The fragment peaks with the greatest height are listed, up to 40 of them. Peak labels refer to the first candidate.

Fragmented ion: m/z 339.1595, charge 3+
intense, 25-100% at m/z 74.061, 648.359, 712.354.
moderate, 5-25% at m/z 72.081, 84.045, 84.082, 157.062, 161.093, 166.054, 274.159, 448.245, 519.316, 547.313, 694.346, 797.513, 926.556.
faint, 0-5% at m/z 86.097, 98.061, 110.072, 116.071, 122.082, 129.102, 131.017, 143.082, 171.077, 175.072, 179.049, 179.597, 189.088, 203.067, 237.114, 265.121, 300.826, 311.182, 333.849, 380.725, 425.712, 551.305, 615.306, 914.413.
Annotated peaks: y1 +M(+15.99) = 166.05 | y2 +V = 265.12 | y5 +GRH = 615.31 | y6 +P = 712.35 | y8 +SD = 914.41 | b2 +TS = 189.09 | b8²⁺ = 425.71 | y5-CH4SO = 551.31 | y6-CH4SO = 648.36 | b2-H2O = 171.08 | a1 = 74.06 | a2 = 161.09 | int. SD-CO = 175.07 | int. SD = 203.07 | int. PGR = 311.18 | int. PGRH = 448.25 | int. PGRHV = 547.31 | Imm-V = 72.08 | Imm-H = 110.07
Candidate peptides:
1. TSDPGRHVM(+15.99), probability 0.99
Modifications: oxidation on M9
Elemental formula: C40H66N14O15S
Mass error: +1.4 ppm
Intensity explained: 71%
Bond coverage: 6 of 8
Organism: Homo sapiens
Neutral mass: 1014.457 Da
Order not fixed by the main ion series: G5-H7

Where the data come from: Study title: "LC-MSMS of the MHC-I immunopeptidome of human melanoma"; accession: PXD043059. The sample was obtained from Homo sapiens. Undigested sample; no protease applied. Measured on orbitrap.